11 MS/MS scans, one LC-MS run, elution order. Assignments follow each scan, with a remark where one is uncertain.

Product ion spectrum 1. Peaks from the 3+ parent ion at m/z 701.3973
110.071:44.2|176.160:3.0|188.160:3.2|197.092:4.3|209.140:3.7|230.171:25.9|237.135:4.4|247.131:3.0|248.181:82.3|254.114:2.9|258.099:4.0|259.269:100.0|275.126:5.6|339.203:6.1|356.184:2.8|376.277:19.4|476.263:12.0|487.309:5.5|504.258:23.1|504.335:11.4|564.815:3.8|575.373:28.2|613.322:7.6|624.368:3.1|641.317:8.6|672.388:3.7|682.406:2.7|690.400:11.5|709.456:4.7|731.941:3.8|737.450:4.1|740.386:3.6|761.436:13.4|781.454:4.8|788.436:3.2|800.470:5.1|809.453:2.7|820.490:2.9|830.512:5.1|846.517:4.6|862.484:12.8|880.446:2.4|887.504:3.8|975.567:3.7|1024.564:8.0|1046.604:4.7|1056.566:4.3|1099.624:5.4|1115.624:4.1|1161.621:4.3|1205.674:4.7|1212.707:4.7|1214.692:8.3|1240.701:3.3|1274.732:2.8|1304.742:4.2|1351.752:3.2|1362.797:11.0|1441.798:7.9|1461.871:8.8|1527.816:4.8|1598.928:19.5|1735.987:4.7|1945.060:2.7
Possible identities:
  [+229.1629]-VN[-17.0265]GIHHVSALTADAQK[+229.1629] | 0.50
  another sequence or form | 0.50
Assigned peaks:
- y1, 376.277
- y2, 504.335
- y3, 575.373
- y4, 690.400
- y5, 761.436
- y6, 862.484
- y7, 975.567
- y8, 1046.604
- b10, 1240.701
- b13, 1527.816
- y2-NH3, 487.309
- y4-H2O, 672.388
- y9-H2O, 1115.624
- y10-H2O, 1214.692
- y11-H2O, 1351.752
- a10, 1212.707
- immonium H, 110.071
- tag ion, 230.171

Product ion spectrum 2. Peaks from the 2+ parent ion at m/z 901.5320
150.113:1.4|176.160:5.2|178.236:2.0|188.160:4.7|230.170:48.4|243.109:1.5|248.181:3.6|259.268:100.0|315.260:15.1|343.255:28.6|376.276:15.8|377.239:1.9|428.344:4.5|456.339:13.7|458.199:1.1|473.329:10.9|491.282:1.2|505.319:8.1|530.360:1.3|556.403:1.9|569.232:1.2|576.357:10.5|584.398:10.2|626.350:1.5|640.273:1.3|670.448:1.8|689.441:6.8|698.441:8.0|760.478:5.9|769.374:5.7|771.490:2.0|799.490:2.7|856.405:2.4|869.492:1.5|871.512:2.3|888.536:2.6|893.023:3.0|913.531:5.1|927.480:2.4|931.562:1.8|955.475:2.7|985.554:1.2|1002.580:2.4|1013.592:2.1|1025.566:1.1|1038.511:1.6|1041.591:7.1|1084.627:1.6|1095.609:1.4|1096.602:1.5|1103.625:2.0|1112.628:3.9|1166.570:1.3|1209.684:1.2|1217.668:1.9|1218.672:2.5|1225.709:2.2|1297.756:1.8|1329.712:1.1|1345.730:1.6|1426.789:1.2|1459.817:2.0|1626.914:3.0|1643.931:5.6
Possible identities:
  [+229.1629]-LIQNTNQALAEK[+229.1629] picked at isotope +1 | 0.99
Residues the ladder does not order: none
Assigned peaks:
- y1, 376.276
- y2, 505.319
- y3, 576.357
- y4, 689.441
- y5, 760.478
- y6, 888.536
- y7, 1002.580
- y8, 1103.625
- y9, 1217.668
- y10, 1345.730
- b1, 343.255
- b2, 456.339
- b3, 584.398
- b4, 698.441
- b5, 799.490
- b6, 913.531
- b7, 1041.591
- b8, 1112.628
- b9, 1225.709
- y6-NH3, 871.512
- y7-NH3, 985.554
- b8-NH3, 1095.609
- a1, 315.260
- a2, 428.344
- a3, 556.403
- a4, 670.448
- a5, 771.490
- a7, 1013.592
- a8, 1084.627
- int QN, 243.109
- int QNTN, 458.199
- tag ion, 230.170
- b8-NH3 iso1, 1096.602
- y9 iso1, 1218.672

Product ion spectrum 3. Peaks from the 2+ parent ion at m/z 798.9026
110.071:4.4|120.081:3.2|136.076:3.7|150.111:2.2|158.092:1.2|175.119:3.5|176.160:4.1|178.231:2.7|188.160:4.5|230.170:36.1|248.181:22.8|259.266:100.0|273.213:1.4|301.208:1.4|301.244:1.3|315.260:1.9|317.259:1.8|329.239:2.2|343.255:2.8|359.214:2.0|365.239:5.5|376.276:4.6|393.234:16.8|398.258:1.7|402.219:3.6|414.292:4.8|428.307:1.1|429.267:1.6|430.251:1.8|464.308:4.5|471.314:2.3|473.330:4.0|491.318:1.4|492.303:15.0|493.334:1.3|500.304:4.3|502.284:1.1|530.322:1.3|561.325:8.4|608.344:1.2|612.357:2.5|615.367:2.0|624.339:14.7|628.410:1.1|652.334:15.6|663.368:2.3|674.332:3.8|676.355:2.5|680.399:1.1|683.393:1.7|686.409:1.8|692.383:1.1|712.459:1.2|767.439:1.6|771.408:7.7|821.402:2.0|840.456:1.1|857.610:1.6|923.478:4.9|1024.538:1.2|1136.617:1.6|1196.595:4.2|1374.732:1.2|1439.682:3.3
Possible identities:
  [+229.1629]-GN[+0.9840]ASNFTQLAGMR | 0.35
  [+229.1629]-GNASN[+0.9840]FTQLAGMR | 0.15
  another sequence or form | 0.50
The site of the modification is ambiguous.
Assigned peaks, assuming the first:
- y1, 175.119
- y8, 923.478
- b2, 402.219
- b5, 674.332
- b6, 821.402
- y1-NH3, 158.092
- immonium F, 120.081
- tag ion, 230.170

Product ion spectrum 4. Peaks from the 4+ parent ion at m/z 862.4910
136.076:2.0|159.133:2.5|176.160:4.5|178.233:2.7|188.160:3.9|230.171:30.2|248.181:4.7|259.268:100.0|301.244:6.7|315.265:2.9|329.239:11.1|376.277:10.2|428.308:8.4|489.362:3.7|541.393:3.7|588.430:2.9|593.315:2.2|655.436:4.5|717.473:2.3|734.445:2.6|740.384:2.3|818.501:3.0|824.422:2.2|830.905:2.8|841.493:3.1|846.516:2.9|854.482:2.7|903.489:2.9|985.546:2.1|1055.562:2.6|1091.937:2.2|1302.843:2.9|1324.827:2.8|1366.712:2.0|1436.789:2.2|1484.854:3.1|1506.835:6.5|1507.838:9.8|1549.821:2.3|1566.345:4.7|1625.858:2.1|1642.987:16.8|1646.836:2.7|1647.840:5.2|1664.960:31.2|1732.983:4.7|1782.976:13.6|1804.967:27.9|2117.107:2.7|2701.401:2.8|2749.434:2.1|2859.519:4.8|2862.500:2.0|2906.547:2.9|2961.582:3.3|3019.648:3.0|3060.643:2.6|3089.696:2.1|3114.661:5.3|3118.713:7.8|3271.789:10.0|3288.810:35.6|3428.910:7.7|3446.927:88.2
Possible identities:
  [+229.1629]-VVINYYSNK[+229.1629]QDPNEVK[+229.1629]EEVIK[+229.1629] with a sodium ion in place of a proton (+21.982 Da) (unlocalised) | 0.90
Assigned peaks:
- y1, 376.277
- y2, 489.362
- y3, 588.430
- y4, 717.473
- y5, 846.516
- y7, 1302.843
- y10, 1664.960
- y18, 2906.547
- y19, 3019.648
- y20, 3118.713
- b1, 329.239
- b2, 428.308
- b3, 541.393
- b4, 655.436
- b5, 818.501
- b11, 1782.976
- b18, 2859.519
- a1, 301.244
- p, 3446.927
- immonium Y, 136.076
- tag ion, 230.171

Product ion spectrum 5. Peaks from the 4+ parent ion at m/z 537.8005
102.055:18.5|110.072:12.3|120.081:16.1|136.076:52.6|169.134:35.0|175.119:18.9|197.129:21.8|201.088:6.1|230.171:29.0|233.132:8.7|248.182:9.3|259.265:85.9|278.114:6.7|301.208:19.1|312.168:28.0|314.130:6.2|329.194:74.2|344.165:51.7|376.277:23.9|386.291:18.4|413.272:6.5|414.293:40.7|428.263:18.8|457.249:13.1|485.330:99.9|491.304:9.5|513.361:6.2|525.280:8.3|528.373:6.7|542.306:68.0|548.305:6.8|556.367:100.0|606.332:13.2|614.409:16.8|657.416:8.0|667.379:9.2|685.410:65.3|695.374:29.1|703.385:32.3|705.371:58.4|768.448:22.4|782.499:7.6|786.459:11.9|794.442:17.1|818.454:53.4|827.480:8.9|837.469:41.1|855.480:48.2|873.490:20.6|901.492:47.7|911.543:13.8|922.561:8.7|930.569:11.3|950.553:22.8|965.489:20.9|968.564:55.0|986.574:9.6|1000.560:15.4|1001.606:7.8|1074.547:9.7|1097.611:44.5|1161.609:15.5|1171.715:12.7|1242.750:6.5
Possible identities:
  [+229.1629]-AIAAETSLPVM[+15.9949]LYNVPGR picked at isotope +1 | 0.99
Residues the ladder does not order: P9-V10, P16-G17
Assigned peaks:
- y1, 175.119
- y3, 329.194
- y4, 428.263
- y5, 542.306
- y6, 705.371
- y7, 818.454
- y8, 965.489
- y10, 1161.609
- b1, 301.208
- b2, 414.293
- b3, 485.330
- b4, 556.367
- b5, 685.410
- b6, 786.459
- b7, 873.490
- b8, 986.574
- y3-NH3, 312.168
- y5-NH3, 525.280
- y8-CH4SO, 901.492
- y9-CH4SO, 1000.560
- y10-CH4SO, 1097.611
- b6-H2O, 768.448
- b7-H2O, 855.480
- b8-H2O, 968.564
- a4, 528.373
- a5, 657.416
- int PV-CO, 169.134
- int PV, 197.129
- int AE, 201.088
- int YN, 278.114
- int PVM[+15.9949], 344.165
- int LPVM[+15.9949], 457.249
- immonium E, 102.055
- immonium Y, 136.076
- tag ion, 230.171

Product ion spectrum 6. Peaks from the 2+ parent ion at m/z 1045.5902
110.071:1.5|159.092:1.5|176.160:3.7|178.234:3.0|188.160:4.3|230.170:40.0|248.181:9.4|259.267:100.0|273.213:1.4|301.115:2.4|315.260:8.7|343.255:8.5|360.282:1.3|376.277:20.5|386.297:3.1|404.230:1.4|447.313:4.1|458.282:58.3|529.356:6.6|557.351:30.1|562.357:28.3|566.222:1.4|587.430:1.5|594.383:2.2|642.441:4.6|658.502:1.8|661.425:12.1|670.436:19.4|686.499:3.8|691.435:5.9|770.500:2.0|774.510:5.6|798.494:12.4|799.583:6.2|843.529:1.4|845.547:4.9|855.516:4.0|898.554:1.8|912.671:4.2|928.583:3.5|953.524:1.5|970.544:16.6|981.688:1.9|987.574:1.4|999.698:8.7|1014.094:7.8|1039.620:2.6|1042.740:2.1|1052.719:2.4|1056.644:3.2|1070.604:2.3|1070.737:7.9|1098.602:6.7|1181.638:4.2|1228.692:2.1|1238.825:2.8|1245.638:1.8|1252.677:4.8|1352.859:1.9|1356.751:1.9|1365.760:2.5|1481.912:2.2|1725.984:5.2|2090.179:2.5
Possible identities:
  [+229.1629]-IDVIQGN[+0.9840]QM[+15.9949]ALVWK[+229.1629] | 0.99
Residues the ladder does not order: none
Assigned peaks:
- y1, 376.277
- y2, 562.357
- y3, 661.425
- y4, 774.510
- y5, 845.547
- b1, 343.255
- b2, 458.282
- b3, 557.351
- b4, 670.436
- b5, 798.494
- b6, 855.516
- b7, 970.544
- b8, 1098.602
- b9, 1245.638
- y6-CH4SO, 928.583
- y7-CH4SO, 1056.644
- y9-CH4SO, 1228.692
- y10-CH4SO, 1356.751
- b7-NH3, 953.524
- b9-CH4SO, 1181.638
- b10-CH4SO, 1252.677
- b11-CH4SO, 1365.760
- a1, 315.260
- a3, 529.356
- a4, 642.441
- a5, 770.500
- a8, 1070.604
- p, 2090.179
- int QGN[+0.9840], 301.115
- immonium W, 159.092
- tag ion, 230.170

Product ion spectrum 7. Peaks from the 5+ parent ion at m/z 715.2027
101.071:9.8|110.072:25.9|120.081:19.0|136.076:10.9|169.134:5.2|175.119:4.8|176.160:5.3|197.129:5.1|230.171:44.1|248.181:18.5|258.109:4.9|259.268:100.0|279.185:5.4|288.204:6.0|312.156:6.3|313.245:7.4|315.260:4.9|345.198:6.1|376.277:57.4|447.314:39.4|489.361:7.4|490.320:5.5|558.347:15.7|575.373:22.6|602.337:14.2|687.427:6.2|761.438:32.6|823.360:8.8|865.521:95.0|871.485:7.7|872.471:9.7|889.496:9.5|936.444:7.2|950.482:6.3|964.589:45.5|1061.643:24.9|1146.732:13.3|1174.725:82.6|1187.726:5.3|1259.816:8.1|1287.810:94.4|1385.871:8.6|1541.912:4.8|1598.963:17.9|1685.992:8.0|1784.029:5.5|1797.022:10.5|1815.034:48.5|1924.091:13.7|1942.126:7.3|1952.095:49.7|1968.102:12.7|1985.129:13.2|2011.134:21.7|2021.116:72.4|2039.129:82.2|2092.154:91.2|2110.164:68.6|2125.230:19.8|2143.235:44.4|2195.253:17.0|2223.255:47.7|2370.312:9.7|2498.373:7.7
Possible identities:
  [+229.1629]-K[+229.1629]YDVPLLPVDSEHSAIFQALQGEQAK[+229.1629] picked at isotope +1 | 0.98
Residues the ladder does not order: K1-D3, P8-D10, A19-L20, G22-E23
Assigned peaks:
- y1, 376.277
- y2, 447.314
- y3, 575.373
- y5, 761.438
- y6, 889.496
- b3, 865.521
- b4, 964.589
- b5, 1061.643
- b6, 1174.725
- b7, 1287.810
- b10, 1598.963
- b11, 1685.992
- b12, 1815.034
- b13, 1952.095
- b14, 2039.129
- b15, 2110.164
- b16, 2223.255
- b17, 2370.312
- b18, 2498.373
- y3-NH3, 558.347
- y6-H2O, 871.485
- y6-NH3, 872.471
- b12-H2O, 1797.022
- b14-H2O, 2021.116
- b15-H2O, 2092.154
- a6, 1146.732
- a7, 1259.816
- a13, 1924.091
- a14, 2011.134
- a16, 2195.253
- int VP-CO, 169.134
- int VP, 197.129
- int EQ, 258.109
- int DVP, 312.156
- immonium Q, 101.071
- immonium H, 110.072
- immonium F, 120.081
- immonium Y, 136.076
- tag ion, 230.171

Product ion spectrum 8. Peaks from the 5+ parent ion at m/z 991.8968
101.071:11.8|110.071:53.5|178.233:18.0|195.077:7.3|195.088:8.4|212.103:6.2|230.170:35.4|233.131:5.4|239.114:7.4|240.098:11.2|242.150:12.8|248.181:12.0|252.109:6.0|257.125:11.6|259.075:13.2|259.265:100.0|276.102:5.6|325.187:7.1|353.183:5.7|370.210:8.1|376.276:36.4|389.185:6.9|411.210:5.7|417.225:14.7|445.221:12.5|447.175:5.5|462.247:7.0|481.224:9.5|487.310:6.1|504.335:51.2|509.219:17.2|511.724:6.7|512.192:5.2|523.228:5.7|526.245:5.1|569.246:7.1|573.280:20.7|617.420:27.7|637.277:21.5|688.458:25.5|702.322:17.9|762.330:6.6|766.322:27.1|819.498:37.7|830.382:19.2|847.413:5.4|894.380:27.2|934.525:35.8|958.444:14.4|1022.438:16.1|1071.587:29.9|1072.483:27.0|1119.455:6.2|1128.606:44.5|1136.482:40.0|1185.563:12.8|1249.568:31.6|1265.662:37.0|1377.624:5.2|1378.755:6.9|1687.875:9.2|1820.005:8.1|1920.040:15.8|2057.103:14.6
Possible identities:
  QM[+15.9949]LHQEQQNIQMLQQILNHEQQAAHTIQQALHGHDMAIQK[+229.1629] | 0.90
Residues the ladder does not order: Q1-M2, Q5-A24, T26-A30
Assigned peaks:
- y1, 376.276
- y2, 504.335
- y3, 617.420
- y4, 688.458
- y5, 819.498
- y6, 934.525
- y7, 1071.587
- y8, 1128.606
- y9, 1265.662
- y10, 1378.755
- y15, 1920.040
- y16, 2057.103
- b2, 276.102
- b3, 389.185
- b4, 526.245
- y2-NH3, 487.310
- b2-CH4SO, 212.103
- b2-NH3, 259.075
- b3-CH4SO, 325.187
- b4-CH4SO, 462.247
- b4-NH3, 509.219
- b5-NH3, 637.277
- b6-NH3, 766.322
- b7-CH4SO, 847.413
- b7-NH3, 894.380
- b8-NH3, 1022.438
- b8-NH3^2+, 511.724
- b9-NH3, 1136.482
- b10-NH3, 1249.568
- b11-NH3, 1377.624
- a1, 101.071
- int HG, 195.088
- int HT, 239.114
- int IQ, 242.150
- int NH, 252.109
- int QQ, 257.125
- int LQQ, 370.210
- int HGHD, 447.175
- int HQEQ, 523.228
- immonium H, 110.071
- tag ion, 230.170

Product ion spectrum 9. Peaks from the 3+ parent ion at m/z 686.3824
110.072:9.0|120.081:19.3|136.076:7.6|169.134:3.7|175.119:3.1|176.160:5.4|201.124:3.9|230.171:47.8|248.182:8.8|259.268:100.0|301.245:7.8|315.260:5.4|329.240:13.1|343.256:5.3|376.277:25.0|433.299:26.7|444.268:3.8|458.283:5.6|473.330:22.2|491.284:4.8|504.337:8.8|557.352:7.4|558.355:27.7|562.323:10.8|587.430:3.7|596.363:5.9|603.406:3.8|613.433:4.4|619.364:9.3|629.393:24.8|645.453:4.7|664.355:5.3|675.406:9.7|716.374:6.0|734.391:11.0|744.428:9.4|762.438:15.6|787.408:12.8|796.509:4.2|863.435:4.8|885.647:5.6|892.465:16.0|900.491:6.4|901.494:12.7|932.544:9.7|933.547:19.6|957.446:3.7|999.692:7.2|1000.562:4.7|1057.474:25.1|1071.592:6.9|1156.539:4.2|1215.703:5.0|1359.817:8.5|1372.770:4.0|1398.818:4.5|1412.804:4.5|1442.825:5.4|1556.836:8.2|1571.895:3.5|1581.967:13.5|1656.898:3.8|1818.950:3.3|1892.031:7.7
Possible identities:
  [+229.1629]-NFAISIGIFEN[+0.9840]GEGK[+229.1629] picked at isotope +2 | 0.90
Residues the ladder does not order: N1-F2, I6-G7, I8-F9, G12-E13
Assigned peaks:
- y1, 376.277
- y2, 433.299
- y4, 619.364
- y5, 734.391
- y6, 863.435
- b2, 491.284
- b3, 562.323
- b4, 675.406
- b5, 762.438
- b7, 932.544
- y5-H2O, 716.374
- b5-H2O, 744.428
- immonium F, 120.081
- tag ion, 230.171
- b7 iso1, 933.547

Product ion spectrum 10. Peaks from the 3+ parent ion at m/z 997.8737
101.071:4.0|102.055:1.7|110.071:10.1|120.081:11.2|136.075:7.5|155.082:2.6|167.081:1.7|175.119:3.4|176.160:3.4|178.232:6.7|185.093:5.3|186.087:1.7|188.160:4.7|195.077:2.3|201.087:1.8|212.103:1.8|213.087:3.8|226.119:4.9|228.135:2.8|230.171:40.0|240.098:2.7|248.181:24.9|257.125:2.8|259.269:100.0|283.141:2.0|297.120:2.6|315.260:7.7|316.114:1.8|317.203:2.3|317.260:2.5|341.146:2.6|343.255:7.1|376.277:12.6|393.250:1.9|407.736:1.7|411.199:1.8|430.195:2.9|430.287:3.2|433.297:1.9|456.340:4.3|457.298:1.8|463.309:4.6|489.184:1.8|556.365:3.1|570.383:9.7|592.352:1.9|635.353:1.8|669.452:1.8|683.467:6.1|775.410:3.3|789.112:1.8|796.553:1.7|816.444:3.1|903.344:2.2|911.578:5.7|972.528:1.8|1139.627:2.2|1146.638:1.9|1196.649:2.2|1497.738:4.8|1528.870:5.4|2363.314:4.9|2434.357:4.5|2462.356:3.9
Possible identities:
  [+229.1629]-LLNIIDANAVLDK[+229.1629]ESSQSAVPDQA, carrying a sodium ion in place of a proton (+21.982 Da) at an undetermined site | 0.40
  another sequence or form | 0.60
Assigned peaks:
- y4, 430.195
- b1, 343.255
- b2, 456.340
- b3, 570.383
- b4, 683.467
- b5, 796.553
- b6, 911.578
- y2-NH3, 201.087
- y3-NH3, 316.114
- a1, 315.260
- immonium Q, 101.071
- immonium E, 102.055
- tag ion, 230.171

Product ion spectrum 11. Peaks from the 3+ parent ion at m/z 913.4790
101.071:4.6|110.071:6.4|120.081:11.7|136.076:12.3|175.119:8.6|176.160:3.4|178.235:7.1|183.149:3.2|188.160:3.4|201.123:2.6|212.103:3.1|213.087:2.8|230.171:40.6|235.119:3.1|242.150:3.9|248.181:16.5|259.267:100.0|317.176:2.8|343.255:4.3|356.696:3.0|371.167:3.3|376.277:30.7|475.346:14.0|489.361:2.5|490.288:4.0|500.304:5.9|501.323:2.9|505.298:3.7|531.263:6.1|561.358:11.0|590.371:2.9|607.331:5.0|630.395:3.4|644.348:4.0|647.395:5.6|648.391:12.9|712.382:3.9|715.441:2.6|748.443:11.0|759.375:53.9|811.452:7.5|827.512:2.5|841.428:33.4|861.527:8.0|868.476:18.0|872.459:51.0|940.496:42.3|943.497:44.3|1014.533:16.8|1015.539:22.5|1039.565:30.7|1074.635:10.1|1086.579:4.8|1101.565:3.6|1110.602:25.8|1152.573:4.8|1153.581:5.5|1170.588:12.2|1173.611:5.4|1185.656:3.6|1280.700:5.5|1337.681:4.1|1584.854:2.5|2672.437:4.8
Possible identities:
  [+229.1629]-DADLDLAASSIVYSAFGYSGQK[+229.1629] picked at isotope +2 | 0.99
Residues the ladder does not order: D1-D3, S10-Y13, G20-Q21
Assigned peaks:
- y1, 376.277
- y3, 561.358
- y4, 648.391
- y5, 811.452
- y6, 868.476
- y7, 1015.539
- y8, 1086.579
- y9, 1173.611
- b3, 531.263
- b4, 644.348
- b5, 759.375
- b6, 872.459
- b7, 943.497
- b8, 1014.533
- b9, 1101.565
- b10-H2O, 1170.588
- int SI, 201.123
- immonium Q, 101.071
- immonium F, 120.081
- immonium Y, 136.076
- tag ion, 230.171

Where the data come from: The specimen is from Bacillus subtilis PY79. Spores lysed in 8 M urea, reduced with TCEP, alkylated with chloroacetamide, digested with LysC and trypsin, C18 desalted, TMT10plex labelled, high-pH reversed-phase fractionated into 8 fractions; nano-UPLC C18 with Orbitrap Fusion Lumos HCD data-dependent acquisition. Conditions of this sample: strain: PY79; material: mature spores; extract: high pH reversed-phase peptide fraction; fraction: 5. The enzyme used for digestion was trypsin.